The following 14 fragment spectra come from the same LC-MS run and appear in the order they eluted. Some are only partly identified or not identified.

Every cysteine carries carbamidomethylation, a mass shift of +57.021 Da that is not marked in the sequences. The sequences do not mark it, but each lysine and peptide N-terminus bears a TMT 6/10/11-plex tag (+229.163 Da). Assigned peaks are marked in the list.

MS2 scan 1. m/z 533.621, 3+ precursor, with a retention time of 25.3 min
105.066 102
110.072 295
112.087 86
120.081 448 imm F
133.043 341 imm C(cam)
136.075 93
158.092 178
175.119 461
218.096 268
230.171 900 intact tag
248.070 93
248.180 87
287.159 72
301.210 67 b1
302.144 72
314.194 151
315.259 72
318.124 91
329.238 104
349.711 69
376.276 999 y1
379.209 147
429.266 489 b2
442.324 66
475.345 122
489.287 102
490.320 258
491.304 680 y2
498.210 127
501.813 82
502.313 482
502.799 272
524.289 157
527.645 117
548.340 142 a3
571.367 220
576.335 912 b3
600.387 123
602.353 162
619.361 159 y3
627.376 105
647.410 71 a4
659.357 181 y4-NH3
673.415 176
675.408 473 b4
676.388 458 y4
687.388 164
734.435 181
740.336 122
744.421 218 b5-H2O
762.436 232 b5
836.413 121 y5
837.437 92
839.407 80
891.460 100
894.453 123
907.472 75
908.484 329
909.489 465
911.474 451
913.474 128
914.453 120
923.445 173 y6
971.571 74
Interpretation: AQFVSCGQDK selected as M+1 - almost certain, 99%
Modifications: only the fixed ones | Calculated mass: 1596.8336 Da | From protein: Echinoderm microtubule-associated protein-like 2 (Eml2, Q6P6T4)

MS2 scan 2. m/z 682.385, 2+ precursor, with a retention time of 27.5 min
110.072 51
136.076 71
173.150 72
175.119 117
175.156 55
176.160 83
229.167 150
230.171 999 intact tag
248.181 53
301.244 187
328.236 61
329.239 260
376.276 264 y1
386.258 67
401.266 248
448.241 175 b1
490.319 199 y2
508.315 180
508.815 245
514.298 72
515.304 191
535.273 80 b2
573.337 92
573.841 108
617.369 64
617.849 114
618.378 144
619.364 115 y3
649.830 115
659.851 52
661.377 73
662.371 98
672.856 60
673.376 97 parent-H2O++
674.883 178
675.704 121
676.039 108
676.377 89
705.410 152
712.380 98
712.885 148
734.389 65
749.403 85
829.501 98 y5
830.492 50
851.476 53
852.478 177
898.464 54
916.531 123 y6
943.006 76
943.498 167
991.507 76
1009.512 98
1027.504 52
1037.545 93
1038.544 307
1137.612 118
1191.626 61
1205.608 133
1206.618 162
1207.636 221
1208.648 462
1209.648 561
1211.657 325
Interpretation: W[+31.9898]SPLENK - about even, 40% / anything else - about even, 60%

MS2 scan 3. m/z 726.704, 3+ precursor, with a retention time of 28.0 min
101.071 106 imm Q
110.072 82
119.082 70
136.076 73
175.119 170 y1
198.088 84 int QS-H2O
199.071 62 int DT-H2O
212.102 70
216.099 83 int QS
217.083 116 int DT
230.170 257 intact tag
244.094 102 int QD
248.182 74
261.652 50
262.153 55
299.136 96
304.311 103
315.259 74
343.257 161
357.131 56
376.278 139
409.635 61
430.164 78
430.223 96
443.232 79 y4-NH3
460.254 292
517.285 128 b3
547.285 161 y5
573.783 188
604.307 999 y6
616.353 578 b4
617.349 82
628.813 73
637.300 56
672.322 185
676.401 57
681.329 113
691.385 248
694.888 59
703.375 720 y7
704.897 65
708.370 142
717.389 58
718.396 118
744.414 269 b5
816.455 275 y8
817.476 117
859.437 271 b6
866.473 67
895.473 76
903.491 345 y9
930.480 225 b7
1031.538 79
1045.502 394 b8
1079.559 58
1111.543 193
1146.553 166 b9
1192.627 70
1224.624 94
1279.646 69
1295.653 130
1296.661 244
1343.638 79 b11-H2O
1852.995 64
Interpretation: TEGVQDADTQSLVGSPSTR selected as M+1 - almost certain, 99%
Modifications: only the fixed ones | Calculated mass: 2176.0811 Da | From protein: Rho guanine nucleotide exchange factor 12 (Arhgef12, Q5BMA6)

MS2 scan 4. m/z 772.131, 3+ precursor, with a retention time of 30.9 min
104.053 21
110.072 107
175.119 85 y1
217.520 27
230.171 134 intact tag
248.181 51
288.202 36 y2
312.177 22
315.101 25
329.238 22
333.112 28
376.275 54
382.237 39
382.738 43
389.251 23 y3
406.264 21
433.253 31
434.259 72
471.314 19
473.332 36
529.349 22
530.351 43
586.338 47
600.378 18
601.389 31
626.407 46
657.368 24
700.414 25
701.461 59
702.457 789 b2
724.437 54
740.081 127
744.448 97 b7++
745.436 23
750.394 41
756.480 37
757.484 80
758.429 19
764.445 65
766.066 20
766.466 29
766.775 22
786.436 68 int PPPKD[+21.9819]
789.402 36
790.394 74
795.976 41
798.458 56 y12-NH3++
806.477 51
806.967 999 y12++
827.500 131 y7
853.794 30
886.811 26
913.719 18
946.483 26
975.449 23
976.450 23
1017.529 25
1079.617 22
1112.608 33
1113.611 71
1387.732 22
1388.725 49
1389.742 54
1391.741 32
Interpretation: KDPPPKDPVIETIR, carrying a sodium ion in place of a proton (+21.982 Da) at an undetermined site - about even, 40% / anything else - about even, 60%

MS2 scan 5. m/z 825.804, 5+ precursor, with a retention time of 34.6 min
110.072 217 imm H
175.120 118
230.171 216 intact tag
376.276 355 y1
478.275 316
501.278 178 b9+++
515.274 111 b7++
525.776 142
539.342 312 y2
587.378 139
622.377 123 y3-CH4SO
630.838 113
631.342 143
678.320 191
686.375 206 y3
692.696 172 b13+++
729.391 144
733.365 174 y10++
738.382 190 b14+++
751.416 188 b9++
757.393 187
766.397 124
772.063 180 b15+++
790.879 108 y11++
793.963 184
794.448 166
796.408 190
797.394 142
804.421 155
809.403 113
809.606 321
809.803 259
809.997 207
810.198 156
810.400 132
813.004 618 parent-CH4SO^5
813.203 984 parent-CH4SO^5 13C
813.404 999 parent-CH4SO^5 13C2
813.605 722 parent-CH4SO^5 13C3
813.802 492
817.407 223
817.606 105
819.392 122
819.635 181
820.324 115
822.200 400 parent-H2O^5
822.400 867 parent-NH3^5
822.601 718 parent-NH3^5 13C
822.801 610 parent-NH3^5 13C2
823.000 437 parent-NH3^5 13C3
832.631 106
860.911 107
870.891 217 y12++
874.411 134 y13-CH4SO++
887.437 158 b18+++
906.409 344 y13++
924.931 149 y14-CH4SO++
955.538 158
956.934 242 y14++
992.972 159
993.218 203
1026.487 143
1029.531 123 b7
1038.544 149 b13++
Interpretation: VRPACTDKDYFYTHTACDTQGETQLM[+15.9949]YK + a sodium ion in place of a proton (+21.982 Da) (site open) - about even, 40% / anything else - about even, 60%

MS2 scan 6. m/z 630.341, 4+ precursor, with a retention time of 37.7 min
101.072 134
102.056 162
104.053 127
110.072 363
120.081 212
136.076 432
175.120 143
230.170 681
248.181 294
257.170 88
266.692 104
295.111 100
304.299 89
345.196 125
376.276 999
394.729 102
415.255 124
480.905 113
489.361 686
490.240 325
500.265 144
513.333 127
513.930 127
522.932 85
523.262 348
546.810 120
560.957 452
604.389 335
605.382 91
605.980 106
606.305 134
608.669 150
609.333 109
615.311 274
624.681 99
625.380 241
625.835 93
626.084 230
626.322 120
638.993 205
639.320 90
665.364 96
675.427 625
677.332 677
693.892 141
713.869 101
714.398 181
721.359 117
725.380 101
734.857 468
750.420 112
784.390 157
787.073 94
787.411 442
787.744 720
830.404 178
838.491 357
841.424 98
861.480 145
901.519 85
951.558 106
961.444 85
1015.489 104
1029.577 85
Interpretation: not identified

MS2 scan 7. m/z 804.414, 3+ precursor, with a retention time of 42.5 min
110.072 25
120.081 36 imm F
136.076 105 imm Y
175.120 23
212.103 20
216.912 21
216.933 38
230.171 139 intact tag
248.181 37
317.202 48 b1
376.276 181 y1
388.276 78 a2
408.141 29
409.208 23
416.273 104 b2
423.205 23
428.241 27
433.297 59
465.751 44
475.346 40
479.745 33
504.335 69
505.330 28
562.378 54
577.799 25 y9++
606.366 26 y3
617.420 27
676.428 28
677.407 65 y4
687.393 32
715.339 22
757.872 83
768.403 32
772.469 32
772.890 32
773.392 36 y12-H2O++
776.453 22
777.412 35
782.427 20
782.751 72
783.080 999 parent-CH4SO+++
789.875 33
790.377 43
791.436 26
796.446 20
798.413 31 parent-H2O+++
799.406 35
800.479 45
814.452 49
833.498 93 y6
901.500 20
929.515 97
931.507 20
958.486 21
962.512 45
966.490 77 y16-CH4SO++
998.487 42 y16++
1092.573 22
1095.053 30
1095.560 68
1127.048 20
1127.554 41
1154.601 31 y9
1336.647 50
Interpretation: SVPM[+15.9949]STVFYPSDGVATEK, carrying a sodium ion in place of a proton (+21.982 Da) at an undetermined site - less likely, 35% / anything else - more likely than not, 65%

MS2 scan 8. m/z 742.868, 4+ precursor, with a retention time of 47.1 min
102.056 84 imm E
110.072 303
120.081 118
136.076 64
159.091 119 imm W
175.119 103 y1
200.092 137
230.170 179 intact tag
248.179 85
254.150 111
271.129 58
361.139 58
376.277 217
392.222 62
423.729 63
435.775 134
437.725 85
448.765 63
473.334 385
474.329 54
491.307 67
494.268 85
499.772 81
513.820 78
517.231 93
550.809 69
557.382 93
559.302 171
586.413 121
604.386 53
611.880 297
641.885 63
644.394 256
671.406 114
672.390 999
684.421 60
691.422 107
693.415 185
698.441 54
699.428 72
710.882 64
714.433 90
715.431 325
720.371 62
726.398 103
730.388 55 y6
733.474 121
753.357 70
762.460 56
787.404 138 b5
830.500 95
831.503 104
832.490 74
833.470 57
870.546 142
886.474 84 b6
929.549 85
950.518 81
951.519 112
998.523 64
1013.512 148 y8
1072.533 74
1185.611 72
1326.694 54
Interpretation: EGELEVTDQLPGQSDQPWEQALNR - about even, 60% / anything else - about even, 40%

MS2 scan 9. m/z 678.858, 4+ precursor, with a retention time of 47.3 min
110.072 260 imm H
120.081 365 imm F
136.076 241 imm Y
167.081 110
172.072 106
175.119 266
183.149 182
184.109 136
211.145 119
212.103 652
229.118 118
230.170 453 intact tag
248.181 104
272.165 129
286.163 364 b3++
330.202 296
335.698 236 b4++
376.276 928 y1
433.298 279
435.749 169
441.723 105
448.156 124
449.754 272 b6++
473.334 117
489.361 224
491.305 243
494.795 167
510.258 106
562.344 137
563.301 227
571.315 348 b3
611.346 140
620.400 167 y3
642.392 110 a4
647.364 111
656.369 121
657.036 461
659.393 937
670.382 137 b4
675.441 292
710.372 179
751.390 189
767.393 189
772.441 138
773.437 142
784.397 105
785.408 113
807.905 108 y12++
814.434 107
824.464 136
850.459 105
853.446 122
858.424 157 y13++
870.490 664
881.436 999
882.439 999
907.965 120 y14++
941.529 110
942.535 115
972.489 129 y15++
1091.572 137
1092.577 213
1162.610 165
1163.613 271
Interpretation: GFHVVEVTYDDAPIPNSPFK and a sodium ion in place of a proton (+21.982 Da), position not fixed by the fragments - about even, 40% / anything else - about even, 60%

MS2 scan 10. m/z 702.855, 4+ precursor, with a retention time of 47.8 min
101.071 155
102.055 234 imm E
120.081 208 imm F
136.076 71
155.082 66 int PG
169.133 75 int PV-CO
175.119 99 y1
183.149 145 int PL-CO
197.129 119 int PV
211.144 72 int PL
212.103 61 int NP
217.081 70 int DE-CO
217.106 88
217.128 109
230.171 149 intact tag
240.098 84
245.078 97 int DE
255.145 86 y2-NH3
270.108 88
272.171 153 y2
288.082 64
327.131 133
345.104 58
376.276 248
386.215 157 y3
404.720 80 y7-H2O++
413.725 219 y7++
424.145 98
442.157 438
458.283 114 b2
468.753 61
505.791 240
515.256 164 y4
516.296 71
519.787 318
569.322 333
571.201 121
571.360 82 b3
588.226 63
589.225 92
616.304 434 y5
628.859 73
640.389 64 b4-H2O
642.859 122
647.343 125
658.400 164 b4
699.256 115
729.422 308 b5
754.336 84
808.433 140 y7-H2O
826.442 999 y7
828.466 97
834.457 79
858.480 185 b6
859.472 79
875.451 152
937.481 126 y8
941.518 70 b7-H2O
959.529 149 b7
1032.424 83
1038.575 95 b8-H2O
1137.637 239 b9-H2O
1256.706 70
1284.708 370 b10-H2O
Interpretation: LDLSAETPVFPGNGDEQ[-17.0265]PLTENPR - about even, 45% / LDLSAETPVFPGN[-17.0265]GDEQPLTENPR - less likely, 25% / anything else - less likely, 30%
Positional isomers that this scan does not fully resolve.

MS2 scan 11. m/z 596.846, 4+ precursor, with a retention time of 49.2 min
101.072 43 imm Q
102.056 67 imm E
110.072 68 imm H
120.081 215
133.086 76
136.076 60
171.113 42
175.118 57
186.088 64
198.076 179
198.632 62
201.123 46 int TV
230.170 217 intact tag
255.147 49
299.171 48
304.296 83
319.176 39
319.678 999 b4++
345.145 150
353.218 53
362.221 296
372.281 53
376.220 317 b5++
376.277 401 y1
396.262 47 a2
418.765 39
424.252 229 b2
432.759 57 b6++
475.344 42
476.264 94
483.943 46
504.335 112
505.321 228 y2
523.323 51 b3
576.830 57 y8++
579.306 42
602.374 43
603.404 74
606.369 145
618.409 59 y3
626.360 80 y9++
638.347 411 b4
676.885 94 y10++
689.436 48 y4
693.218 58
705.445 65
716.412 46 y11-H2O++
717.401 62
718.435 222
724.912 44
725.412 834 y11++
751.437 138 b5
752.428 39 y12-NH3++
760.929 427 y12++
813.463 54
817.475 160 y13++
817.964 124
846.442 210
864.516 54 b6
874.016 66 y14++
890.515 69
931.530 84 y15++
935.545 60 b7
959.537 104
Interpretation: GHVDILAPTVQELAALEK and a sodium ion in place of a proton (+21.982 Da), position not fixed by the fragments - highly likely, 90%
From protein: ATP-dependent RNA helicase DDX1 (Ddx1, Q641Y8)

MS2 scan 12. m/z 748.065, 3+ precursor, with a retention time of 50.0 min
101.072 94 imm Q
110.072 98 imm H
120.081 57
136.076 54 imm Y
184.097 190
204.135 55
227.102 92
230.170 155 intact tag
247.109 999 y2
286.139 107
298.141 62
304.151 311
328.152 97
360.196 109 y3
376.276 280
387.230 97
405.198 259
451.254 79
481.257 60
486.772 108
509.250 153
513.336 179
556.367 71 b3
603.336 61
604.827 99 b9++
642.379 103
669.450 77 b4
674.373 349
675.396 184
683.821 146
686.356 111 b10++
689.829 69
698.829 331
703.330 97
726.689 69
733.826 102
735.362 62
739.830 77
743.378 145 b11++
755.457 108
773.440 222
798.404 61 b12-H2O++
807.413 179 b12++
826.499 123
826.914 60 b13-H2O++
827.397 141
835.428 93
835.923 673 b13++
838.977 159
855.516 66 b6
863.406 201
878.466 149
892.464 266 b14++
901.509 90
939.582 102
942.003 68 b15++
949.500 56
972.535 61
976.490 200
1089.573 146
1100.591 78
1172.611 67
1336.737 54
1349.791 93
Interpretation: VNLIGEHTDYNQGLVLPM - almost certain, 99%
Modifications: only the fixed ones | Calculated mass: 2241.1666 Da | From protein: Galactokinase (Galk1, A0A8I6ARU6) | Peptide ends: one end was not made by the enzyme

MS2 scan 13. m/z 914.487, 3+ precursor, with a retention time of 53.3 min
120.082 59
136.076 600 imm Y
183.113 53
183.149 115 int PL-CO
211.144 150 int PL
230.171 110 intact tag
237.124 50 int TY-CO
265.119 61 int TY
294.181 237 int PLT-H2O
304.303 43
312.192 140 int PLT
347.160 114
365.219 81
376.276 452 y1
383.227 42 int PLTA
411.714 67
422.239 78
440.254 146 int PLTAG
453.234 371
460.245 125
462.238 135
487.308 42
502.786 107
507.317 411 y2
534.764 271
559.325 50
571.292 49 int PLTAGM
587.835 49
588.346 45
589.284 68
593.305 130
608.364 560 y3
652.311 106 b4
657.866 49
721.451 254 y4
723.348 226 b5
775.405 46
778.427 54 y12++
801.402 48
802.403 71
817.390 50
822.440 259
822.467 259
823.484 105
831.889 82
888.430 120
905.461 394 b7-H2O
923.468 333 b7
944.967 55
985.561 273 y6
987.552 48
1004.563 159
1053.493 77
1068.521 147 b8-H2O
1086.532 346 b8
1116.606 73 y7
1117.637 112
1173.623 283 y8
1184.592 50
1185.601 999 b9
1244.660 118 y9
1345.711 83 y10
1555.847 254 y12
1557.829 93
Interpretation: DGSYAVTYVPLTAGMYTLTMK selected as M+1 - almost certain, 99%
Modifications: only the fixed ones | Calculated mass: 2739.4269 Da | From protein: Filamin B (Flnb, A0A0G2JXT8)

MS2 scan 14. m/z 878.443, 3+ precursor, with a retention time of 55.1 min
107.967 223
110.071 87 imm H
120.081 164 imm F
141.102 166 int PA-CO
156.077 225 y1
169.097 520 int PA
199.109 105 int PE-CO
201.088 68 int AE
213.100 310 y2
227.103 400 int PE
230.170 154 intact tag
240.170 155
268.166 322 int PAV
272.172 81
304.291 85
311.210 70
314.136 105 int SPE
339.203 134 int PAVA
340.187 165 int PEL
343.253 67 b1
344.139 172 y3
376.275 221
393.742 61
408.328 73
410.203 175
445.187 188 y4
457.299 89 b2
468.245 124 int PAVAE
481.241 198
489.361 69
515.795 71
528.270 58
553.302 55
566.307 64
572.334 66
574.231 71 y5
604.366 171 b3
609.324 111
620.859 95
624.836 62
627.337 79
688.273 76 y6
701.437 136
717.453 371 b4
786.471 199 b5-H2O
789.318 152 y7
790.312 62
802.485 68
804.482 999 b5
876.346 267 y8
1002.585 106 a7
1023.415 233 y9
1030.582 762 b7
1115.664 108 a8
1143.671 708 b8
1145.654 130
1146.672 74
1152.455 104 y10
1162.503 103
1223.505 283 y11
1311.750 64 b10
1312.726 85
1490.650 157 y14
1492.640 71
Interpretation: LNFLSPELPAVAEFSTNETMGH - almost certain, 99%
Modifications: only the fixed ones | Calculated mass: 2632.3046 Da | From protein: Trifunctional enzyme subunit beta, mitochondrial (Hadhb, Q60587) | Peptide ends: one end was not made by the enzyme

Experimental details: Taxon: Rattus norvegicus. Conditions of this sample: material: adenohypophysis; multiplexed conditions: negative control and GnRH (gonadorelin) treated. Protease for the digest: trypsin. Acquisition: HCD on Q Exactive HF.